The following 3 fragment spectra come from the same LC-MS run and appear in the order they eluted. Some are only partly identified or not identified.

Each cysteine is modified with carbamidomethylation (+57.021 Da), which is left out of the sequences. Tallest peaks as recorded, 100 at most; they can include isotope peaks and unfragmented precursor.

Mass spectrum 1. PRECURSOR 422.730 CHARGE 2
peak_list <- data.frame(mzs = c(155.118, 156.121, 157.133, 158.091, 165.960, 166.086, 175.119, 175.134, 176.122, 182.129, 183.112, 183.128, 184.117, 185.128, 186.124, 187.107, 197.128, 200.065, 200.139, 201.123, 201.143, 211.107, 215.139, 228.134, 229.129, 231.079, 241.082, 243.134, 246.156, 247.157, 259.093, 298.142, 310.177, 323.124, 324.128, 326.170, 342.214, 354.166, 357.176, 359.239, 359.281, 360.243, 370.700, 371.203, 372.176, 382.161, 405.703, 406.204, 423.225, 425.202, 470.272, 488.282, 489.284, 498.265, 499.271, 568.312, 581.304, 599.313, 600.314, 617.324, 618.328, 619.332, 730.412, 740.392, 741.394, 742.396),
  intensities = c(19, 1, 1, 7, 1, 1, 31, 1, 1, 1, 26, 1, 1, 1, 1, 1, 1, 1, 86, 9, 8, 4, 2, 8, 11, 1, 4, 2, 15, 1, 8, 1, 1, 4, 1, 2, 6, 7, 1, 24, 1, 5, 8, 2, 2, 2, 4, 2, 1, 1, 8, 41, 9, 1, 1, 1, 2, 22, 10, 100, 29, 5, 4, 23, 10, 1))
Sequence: NIEELAR
Match probability: 0.95
Formula: C35H61N11O13; Explained intensity: 72%; Order not fixed by the main ion series: none
Labelled peaks:
- 617.324: y5
- 200.139: a2
- 488.282: y4
- 175.119: y1
- 618.328: y5 M+1
- 359.239: y3
- 246.156: y2
- 229.129: y2-NH3
- 489.284: y4 M+1
- 201.143: a2 M+1
- 228.134: b2
- 259.093: int EE
- 470.272: y4-H2O
- 158.091: y1-NH3
- 354.166: int IEE-H2O
- 342.214: y3-NH3
- 360.243: y3 M+1
- 619.332: y5 M+2
- 730.412: y6
- 211.107: b2-NH3
- 241.082: int EE-H2O
- 215.139: int IE-CO
- 243.134: int IE
- 372.176: int IEE
- 357.176: b3
- 185.128: int LA
- 247.157: y2 M+1
- 176.122: y1 M+1
- 157.133: int LA-CO

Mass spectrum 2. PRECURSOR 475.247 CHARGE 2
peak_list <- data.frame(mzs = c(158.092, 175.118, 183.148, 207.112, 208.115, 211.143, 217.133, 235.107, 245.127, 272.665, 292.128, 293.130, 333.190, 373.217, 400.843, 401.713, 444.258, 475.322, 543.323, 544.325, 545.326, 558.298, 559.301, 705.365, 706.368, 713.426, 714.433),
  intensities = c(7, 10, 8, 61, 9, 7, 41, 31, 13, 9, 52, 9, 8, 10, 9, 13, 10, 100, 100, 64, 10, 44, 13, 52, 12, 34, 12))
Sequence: unidentified

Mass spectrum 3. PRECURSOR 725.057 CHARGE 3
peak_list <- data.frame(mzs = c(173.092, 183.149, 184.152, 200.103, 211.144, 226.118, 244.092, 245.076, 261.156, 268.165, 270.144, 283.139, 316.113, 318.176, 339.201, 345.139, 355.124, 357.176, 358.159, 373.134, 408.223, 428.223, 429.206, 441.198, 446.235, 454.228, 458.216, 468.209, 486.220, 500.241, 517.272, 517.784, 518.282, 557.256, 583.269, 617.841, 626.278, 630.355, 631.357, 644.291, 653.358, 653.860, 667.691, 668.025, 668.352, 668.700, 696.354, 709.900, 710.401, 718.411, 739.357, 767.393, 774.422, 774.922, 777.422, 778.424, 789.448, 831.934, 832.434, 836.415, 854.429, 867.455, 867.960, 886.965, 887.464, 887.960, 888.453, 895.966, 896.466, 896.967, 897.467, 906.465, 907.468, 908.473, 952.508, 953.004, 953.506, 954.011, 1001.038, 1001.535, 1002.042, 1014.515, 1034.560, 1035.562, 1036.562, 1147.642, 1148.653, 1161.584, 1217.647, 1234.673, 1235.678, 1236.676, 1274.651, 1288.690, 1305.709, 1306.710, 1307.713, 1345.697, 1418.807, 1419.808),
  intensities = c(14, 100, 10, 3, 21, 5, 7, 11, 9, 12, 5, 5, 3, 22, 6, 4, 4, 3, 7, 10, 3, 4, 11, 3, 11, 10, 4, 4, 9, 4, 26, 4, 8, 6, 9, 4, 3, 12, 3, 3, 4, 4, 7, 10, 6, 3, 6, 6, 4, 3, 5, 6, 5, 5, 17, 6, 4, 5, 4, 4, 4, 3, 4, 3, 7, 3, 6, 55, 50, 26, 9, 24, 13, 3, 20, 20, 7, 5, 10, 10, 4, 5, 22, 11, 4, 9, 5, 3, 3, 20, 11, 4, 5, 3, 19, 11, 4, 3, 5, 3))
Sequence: none found

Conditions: Field populations of the nitrogen-fixing cyanobacterium Trichodesmium were sampled over a diel cycle in the subtropical Atlantic to follow day-night oscillations of the proteome. Colonies were collected in biological triplicate at several time points, and the study asks how photosynthesis and nitrogen fixation can occur together during the day. Experimental condition: organism: Trichodesmium; material: colonies of mixed morphology; setting: open ocean surface, subtropical Atlantic; extract: SDS protein extract, tryptic digest. The protease used was trypsin. Note that the instrument was Q Exactive HF.